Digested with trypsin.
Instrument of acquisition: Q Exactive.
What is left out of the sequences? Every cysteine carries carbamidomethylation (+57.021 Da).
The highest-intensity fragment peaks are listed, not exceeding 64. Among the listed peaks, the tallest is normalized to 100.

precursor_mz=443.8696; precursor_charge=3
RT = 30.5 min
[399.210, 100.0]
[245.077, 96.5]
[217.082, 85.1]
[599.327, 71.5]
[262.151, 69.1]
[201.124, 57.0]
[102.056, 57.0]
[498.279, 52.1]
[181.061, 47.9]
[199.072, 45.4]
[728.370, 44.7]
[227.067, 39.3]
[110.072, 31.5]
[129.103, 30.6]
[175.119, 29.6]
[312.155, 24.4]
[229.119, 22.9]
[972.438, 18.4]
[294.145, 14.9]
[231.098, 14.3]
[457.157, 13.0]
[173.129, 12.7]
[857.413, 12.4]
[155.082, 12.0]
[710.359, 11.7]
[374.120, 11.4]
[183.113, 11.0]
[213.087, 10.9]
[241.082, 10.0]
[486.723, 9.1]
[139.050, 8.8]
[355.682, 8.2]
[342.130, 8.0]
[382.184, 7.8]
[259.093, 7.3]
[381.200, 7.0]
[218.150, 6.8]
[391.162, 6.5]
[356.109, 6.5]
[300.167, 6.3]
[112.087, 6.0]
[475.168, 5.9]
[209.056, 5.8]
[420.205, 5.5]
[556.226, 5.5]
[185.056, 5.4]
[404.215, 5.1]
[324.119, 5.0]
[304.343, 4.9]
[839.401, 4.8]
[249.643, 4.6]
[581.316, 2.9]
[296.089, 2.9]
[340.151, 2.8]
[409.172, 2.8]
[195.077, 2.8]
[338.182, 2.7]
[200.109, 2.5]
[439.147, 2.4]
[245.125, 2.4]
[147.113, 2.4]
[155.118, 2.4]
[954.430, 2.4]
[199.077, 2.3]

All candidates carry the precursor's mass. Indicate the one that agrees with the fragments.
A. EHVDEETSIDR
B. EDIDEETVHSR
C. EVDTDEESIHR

EDIDEETVHSR, option B. Count of matched b and y ions: 1 for A, 13 for B and 2 for C.

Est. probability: 99%
Assignments:
- 102.06: a1
- 110.07: H immonium
- 112.09: R-NH3 immonium
- 173.13: int TV-CO
- 175.12: y1
- 183.11: int TV-H2O
- 200.11: y3++
- 201.12: int TV
- 213.09: int ET-H2O
- 217.08: a2
- 227.07: b2-H2O
- 229.12: int DI
- 231.10: int ET
- 241.08: int EE-H2O
- 245.08: b2
- 245.13: y2-NH3
- 249.64: y4++
- 259.09: int EE
- 262.15: y2
- 300.17: y5++
- 338.18: int TVH
- 340.15: b3-H2O
- 355.68: y6-H2O++
- 356.11: int DEE-H2O
- 374.12: int DEE
- 381.20: y3-H2O
- 382.18: y3-NH3
- 399.21: y3
- 420.21: y7-H2O++
- 475.17: int DEET
- 486.72: y8++
- 498.28: y4
- 581.32: y5-H2O
- 599.33: y5
- 710.36: y6-H2O
- 728.37: y6
- 839.40: y7-H2O
- 857.41: y7
- 954.43: y8-H2O
- 972.44: y8